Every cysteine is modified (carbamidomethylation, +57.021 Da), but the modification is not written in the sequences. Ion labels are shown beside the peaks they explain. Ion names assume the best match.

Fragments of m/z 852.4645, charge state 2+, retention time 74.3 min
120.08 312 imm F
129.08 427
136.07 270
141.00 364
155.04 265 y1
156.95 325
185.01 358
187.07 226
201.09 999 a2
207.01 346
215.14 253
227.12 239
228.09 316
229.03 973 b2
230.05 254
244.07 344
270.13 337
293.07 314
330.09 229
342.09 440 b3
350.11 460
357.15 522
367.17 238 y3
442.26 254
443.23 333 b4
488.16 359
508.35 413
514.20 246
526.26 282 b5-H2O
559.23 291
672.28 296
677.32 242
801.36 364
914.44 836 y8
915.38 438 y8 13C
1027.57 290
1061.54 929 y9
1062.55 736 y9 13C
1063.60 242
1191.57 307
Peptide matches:
1) DILTTVFTDETTLVK[Label:13C(6)15N(2)] (0.99)
Theoretical neutral mass: 1702.9120 Da
Error: +1.4 ppm
Backbone bonds with an ion: 7 of 14
Source protein: Sulfite reductase [NADPH] subunit beta (MET5, P47169)
Residues: 68-82
Species: Saccharomyces cerevisiae

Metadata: This sample is of Saccharomyces cerevisiae origin. Proteins were cut into peptides with trypsin. Mass spectrometer: Orbitrap Fusion. Fragmentation method: HCD. Fragment tolerance: 0.5 m/z.